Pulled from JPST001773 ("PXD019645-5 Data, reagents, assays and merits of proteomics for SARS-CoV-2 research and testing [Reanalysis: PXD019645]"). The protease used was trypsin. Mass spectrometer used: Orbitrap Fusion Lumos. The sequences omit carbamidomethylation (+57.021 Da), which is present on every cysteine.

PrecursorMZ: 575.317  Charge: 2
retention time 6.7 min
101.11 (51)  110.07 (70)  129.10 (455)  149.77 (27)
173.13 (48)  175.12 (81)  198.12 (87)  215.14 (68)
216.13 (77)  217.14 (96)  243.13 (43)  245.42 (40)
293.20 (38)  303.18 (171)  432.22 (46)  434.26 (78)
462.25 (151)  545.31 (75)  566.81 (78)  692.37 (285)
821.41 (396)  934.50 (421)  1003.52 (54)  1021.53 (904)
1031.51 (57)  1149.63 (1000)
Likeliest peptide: KSIEFLEQR (0.99)
PTMs: none
Bond coverage: 8 of 8
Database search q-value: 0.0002
Order not shown by the fragments: none
What each peak is:
101.11 (51)[a1]  110.07 (70)[n/a]  129.10 (455)[n/a]  149.77 (27)[n/a]
173.13 (48)[n/a]  175.12 (81)[y1]  198.12 (87)[b2-H2O]  215.14 (68)[IE-CO internal]
216.13 (77)[b2]  217.14 (96)[n/a]  243.13 (43)[IE internal]  245.42 (40)[n/a]
293.20 (38)[n/a]  303.18 (171)[y2]  432.22 (46)[y3]  434.26 (78)[n/a]
462.25 (151)[n/a]  545.31 (75)[y4]  566.81 (78)[p-NH3++]  692.37 (285)[y5]
821.41 (396)[y6]  934.50 (421)[y7]  1003.52 (54)[y8-H2O]  1021.53 (904)[y8]
1031.51 (57)[n/a]  1149.63 (1000)[p]